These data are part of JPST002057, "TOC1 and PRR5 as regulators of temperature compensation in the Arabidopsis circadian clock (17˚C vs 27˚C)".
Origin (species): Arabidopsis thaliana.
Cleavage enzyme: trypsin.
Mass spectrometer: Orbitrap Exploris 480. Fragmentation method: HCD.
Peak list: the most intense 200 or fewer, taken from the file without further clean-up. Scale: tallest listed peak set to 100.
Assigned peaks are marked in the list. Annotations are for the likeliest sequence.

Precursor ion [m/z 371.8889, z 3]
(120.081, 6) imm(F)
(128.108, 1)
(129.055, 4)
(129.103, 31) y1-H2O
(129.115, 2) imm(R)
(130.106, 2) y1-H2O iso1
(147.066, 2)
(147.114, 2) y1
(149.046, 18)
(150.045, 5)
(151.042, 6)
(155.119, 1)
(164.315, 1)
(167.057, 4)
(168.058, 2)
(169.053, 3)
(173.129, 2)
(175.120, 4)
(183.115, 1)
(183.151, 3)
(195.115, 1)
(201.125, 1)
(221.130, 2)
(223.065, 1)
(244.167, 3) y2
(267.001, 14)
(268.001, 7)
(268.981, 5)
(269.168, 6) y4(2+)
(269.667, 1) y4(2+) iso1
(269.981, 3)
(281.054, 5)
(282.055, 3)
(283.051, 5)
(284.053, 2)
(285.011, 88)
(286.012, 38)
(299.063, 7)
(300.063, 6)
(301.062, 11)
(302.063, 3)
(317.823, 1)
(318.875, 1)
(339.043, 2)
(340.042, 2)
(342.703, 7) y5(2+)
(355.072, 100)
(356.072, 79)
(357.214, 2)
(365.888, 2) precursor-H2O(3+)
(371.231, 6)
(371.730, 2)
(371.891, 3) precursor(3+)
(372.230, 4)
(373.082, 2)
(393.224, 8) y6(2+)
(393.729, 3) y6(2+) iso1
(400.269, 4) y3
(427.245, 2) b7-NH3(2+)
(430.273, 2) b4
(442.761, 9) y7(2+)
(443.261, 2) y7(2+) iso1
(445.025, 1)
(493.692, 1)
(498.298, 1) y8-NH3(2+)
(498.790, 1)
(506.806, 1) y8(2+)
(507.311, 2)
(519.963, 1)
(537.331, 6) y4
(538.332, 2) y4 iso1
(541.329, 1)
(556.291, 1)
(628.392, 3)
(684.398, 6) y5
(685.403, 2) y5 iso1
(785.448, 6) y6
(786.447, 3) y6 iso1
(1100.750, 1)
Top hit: TKVTFHRPK (prob. 0.99)
Formula: C51H84N16O12
Error: -0.5 ppm
Backbone bonds with an ion: 8 of 8
Stretches of unproven order: none